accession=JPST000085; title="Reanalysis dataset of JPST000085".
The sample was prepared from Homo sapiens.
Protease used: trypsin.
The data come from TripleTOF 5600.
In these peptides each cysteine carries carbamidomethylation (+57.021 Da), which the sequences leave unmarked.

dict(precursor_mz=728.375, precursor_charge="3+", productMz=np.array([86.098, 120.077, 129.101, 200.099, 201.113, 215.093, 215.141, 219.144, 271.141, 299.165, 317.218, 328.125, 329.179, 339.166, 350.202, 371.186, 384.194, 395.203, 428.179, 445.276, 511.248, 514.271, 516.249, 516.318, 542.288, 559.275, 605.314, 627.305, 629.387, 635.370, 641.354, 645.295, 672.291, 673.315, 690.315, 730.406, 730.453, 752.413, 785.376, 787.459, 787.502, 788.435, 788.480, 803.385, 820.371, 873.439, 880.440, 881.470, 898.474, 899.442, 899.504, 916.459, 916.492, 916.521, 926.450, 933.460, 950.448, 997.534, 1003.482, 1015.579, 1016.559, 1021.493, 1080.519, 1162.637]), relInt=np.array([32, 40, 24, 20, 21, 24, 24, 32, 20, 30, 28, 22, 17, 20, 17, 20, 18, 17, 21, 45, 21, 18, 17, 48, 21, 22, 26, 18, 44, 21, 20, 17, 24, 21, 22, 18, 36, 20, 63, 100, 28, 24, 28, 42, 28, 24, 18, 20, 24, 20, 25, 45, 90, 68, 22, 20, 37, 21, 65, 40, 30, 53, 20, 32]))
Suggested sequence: MTENTLLFAFVEGTLAQAVK (confident, 99%)
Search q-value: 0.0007
Species: Homo sapiens
Order taken from the database: M1-L6, A18-K20
Peak identities: 86.098 is immonium L/I, 129.101 is y1-H2O, 215.141 is internal-TL, 271.141 is internal-AQA, 317.218 is y3, 329.179 is internal-NTL, 445.276 is y4, 516.318 is y5, 629.387 is y6, 672.291 is b6-H2O, 690.315 is b6, 730.453 is y7, 785.376 is b7-H2O, 787.459 is y8, 803.385 is b7, 916.521 is y9, 950.448 is b8, 1003.482 is b9-H2O, 1015.579 is y10, 1021.493 is b9, 1162.637 is y11